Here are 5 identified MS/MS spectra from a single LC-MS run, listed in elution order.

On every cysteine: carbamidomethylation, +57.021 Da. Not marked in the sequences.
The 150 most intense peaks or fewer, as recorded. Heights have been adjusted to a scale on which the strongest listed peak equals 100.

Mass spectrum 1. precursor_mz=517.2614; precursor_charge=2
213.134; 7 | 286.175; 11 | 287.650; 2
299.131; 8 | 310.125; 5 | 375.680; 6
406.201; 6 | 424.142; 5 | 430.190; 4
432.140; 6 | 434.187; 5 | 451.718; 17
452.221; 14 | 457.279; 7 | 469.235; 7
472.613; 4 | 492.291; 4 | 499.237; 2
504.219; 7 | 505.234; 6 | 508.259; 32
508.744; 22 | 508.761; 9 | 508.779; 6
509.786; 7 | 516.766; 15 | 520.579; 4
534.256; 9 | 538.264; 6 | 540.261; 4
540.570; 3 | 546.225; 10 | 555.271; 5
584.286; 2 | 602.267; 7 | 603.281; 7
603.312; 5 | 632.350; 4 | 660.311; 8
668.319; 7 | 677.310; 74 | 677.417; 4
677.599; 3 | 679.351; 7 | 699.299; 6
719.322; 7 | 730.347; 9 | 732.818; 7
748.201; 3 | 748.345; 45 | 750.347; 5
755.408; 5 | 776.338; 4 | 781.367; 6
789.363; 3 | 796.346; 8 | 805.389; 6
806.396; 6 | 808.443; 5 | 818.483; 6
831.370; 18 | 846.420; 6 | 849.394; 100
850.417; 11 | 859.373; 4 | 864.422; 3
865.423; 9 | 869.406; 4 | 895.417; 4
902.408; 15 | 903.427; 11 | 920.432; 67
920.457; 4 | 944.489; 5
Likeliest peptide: IATAGSVDDGK
Estimated probability: 99%
Error: -0.5 ppm; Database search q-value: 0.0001; Residues whose order the peaks leave open: G5-V7, D8-K11
Peak annotations: 434.187: y4, 677.310: y7, 748.345: y8, 849.394: y9, 920.432: y10, 286.175: b3, 451.718: y10-H2O++, 869.406: b10-H2O, 508.259: p-H2O++, 508.744: p-NH3++, 452.221: y10-H2O++ isotope, 508.761: p-H2O++ isotope

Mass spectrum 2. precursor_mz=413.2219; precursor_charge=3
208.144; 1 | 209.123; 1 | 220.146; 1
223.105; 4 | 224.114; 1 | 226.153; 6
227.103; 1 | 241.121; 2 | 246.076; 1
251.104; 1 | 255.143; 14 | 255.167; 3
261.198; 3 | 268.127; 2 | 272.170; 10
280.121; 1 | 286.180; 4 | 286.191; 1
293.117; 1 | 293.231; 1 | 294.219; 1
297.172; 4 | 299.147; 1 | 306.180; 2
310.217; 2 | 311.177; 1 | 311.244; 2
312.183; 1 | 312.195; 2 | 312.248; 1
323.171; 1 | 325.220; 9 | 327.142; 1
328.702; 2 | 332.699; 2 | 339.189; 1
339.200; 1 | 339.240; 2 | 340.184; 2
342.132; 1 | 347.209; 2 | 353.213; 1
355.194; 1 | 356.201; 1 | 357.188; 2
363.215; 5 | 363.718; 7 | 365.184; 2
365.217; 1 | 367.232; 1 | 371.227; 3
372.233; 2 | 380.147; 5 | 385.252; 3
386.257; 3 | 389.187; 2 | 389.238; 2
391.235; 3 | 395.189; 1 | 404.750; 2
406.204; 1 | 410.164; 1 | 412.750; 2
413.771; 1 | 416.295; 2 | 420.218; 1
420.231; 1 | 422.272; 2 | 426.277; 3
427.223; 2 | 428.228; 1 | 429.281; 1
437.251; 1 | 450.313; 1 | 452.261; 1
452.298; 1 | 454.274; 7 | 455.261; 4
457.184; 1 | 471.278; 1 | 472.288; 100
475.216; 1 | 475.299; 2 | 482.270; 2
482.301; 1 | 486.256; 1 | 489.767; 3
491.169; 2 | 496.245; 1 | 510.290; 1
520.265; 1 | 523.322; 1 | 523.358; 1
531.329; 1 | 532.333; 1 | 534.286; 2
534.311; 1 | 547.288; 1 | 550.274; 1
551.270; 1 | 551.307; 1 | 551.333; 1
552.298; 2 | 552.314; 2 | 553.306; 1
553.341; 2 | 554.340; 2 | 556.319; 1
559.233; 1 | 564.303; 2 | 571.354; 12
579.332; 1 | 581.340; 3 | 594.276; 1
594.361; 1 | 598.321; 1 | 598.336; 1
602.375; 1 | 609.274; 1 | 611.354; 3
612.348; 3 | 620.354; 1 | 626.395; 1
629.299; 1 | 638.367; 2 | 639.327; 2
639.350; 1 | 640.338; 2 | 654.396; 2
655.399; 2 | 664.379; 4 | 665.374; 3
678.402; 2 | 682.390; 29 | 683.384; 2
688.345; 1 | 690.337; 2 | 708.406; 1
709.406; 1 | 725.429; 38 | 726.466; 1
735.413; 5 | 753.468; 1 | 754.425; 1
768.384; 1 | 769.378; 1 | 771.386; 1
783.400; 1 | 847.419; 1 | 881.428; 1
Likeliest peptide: MKPIESYEIK
Estimated probability: 90%
Error: +1.2 ppm; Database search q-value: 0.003; Residues whose order the peaks leave open: M1-K2, E8-K10
Peak annotations: 389.238: y3, 552.298: y4, 639.327: y5, 768.384: y6, 489.767: y8++, 357.188: b3, 371.227: y3-H2O, 534.286: y4-H2O, 339.189: b3-H2O, 452.261: b4-H2O

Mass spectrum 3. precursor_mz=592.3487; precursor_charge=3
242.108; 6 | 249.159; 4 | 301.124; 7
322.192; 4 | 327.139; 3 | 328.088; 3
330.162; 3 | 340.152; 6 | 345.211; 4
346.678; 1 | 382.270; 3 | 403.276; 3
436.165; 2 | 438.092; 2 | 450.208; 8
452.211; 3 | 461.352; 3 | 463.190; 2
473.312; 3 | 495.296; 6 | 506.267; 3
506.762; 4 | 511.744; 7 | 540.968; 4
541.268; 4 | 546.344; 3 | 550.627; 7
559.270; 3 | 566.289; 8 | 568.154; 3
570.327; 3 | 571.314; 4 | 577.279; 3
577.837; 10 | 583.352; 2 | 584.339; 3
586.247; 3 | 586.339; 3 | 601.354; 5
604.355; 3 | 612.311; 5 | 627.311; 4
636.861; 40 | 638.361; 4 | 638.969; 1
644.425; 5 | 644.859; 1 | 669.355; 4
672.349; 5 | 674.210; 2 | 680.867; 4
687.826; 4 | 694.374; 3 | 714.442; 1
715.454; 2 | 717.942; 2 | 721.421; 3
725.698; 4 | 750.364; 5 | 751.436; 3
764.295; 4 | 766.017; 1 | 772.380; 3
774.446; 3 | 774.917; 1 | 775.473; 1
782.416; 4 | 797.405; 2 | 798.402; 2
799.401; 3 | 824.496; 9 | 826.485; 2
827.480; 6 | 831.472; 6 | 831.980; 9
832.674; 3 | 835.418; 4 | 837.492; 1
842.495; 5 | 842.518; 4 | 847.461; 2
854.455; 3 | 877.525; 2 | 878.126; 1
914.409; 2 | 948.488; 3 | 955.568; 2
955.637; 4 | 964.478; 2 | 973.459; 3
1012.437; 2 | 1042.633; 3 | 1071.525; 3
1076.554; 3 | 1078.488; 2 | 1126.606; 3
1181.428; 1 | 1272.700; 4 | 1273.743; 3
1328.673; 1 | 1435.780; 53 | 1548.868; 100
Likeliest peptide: ILIYTESLQIQKPTK
Estimated probability: 99%
Error: +0.1 ppm; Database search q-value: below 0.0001; Residues whose order the peaks leave open: S7-L8, I10-Q11, P13-K15
Peak annotations: 345.211: y3, 473.312: y4, 714.442: y6, 842.518: y7, 1042.633: y9, 586.339: y10++, 1272.700: y11, 636.861: y11++, 1435.780: y12, 1548.868: y13, 831.472: y14++, 583.352: y5-H2O, 584.339: y5-NH3, 824.496: y7-H2O, 831.980: y14++ isotope

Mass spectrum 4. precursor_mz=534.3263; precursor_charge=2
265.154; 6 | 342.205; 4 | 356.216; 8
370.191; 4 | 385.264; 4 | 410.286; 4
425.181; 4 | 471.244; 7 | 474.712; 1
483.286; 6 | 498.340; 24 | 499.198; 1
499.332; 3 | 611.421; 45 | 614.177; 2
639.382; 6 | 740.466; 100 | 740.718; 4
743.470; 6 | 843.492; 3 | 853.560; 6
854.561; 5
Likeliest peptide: DVIEILIPR
Estimated probability: 99%
Error: -0.6 ppm; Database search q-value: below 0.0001; Residues whose order the peaks leave open: D1-V2, L6-R9
Peak annotations: 498.340: y4, 611.421: y5, 740.466: y6, 853.560: y7, 342.205: int. VIE, 356.216: int. IEI, 854.561: y7 isotope

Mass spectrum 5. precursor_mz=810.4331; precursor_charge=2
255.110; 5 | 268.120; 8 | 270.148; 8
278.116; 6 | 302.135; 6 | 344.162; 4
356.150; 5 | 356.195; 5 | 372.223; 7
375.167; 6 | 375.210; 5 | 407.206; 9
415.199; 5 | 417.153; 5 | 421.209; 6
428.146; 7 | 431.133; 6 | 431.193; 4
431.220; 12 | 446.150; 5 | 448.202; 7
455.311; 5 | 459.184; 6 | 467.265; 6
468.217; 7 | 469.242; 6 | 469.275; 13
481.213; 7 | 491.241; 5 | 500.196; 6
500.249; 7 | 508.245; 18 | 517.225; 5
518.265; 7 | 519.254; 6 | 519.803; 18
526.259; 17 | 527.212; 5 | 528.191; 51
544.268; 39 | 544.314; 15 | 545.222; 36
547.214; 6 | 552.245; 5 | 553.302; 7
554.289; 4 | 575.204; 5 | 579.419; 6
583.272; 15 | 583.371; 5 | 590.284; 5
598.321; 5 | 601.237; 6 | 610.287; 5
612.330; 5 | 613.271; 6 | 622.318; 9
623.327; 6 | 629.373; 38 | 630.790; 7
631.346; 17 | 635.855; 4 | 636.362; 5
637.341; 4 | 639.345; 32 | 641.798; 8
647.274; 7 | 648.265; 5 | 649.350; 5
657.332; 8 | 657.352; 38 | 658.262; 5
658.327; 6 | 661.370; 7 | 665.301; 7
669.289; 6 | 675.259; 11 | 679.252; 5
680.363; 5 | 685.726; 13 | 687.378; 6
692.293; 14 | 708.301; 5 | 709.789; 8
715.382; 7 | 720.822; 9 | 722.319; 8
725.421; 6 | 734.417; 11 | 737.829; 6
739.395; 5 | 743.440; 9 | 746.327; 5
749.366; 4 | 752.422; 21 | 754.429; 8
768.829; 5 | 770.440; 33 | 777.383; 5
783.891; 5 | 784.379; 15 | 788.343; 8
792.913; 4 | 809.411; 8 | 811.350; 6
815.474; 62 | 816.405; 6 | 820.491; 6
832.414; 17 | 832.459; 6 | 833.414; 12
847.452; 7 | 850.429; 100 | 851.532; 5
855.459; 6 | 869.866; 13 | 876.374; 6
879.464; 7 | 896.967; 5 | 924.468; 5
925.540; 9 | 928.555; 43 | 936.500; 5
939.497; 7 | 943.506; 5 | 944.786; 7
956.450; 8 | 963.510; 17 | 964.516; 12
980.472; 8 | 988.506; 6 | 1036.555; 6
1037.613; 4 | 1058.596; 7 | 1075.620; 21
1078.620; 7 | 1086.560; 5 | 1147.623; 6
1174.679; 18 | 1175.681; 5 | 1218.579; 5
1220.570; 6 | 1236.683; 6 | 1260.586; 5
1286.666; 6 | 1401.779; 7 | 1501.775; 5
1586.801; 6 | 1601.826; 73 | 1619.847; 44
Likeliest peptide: QSDDVFISVLNNLR
Estimated probability: 90%
Error: +12.4 ppm; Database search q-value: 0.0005; Residues whose order the peaks leave open: Q1-D4, S8-V9, L10-N11, N12-R14
Peak annotations: 629.373: y5, 815.474: y7, 928.555: y8, 1075.620: y9, 1174.679: y10, 446.150: b4, 545.222: b5, 692.293: b6, 1218.579: b11, 1058.596: y9-NH3, 636.362: y11-H2O++, 428.146: b4-H2O, 527.212: b5-H2O, 528.191: b5-NH3, 675.259: b6-NH3, 788.343: b7-NH3, 1086.560: b10-H2O, 517.225: a5, 1619.847: p, 1175.681: y10 isotope

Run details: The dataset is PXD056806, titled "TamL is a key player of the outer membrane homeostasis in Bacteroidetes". Sample origin: Flavobacterium johnsoniae. Sample details: medium: CYE medium. Digestion protease: trypsin. The spectra were recorded on timsTOF Pro.